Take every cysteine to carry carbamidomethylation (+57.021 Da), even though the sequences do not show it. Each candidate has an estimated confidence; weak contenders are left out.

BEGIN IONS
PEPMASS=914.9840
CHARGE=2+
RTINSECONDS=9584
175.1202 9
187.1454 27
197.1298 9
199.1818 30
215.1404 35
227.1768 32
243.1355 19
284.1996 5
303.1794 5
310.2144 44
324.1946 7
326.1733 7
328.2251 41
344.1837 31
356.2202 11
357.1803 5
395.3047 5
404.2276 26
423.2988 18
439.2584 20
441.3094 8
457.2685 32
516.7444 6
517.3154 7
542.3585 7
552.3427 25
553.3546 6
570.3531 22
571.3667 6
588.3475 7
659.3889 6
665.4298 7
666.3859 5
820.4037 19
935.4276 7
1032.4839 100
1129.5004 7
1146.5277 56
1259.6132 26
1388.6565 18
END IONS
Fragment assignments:
y1 175.1202
y7 820.4037
y8 935.4276
y9 1032.4839
y9++ 516.7444
y10 1146.5277
y11 1259.6132
y12 1388.6565
b2 227.1768
b3 328.2251
b4 441.3094
b5 570.3531
y10-NH3 1129.5004
b3-H2O 310.2144
b4-H2O 423.2988
b5-H2O 552.3427
b6-H2O 665.4298
a2 199.1818
a5 542.3585
internal IT-CO 187.1454
internal IT-H2O 197.1298
internal IT 215.1404
internal IE 243.1355
internal TIE-H2O 326.1733
internal TIE 344.1837
internal IEI 356.2202
internal EIN 357.1803
internal ITIE 457.2685
Match: LITIEINPDCAAITQ[Deamidated]R, probability 80% / LITIEIN[Deamidated]PDCAAITQR, probability 15%
From protein: Catechol O-methyltransferase (COMT, P21964)
Species: Homo sapiens
Neutral mass: 1827.953 Da

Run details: The sample was obtained from Homo sapiens. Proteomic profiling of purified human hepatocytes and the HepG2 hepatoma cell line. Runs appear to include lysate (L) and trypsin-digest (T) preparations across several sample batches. Sample details: method: Q Exactive, LC-MS/MS. Digestion was done with trypsin. For these spectra the fragmentation method was HCD.